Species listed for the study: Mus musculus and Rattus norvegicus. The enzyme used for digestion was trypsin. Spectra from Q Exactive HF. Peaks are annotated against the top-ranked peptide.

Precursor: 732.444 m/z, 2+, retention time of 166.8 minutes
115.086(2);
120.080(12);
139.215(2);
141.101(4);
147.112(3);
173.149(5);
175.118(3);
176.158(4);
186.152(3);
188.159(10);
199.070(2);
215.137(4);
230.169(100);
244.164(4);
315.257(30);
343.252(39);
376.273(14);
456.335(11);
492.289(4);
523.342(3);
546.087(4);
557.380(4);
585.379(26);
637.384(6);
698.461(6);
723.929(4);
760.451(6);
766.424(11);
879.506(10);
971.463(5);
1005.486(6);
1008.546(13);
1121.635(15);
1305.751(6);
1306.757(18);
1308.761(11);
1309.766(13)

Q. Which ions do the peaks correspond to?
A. 120.080 (imm F), 230.169 (whole tag), 315.257 (a1), 343.252 (b1), 376.273 (y1), 456.335 (b2), 523.342 (y2), 557.380 (a3), 585.379 (b3), 637.384 (y3), 698.461 (b4), 723.929 (precursor-NH3++), 766.424 (y4), 879.506 (y5), 1008.546 (y6), 1121.635 (y7)

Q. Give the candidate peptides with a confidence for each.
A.
1) (tmt)-LIEIENFK(tmt), almost certain, 99%

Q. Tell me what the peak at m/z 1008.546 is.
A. m/z 1008.546 is labelled y6, which refers to the last 6 residues (EIENFK), charge 1+.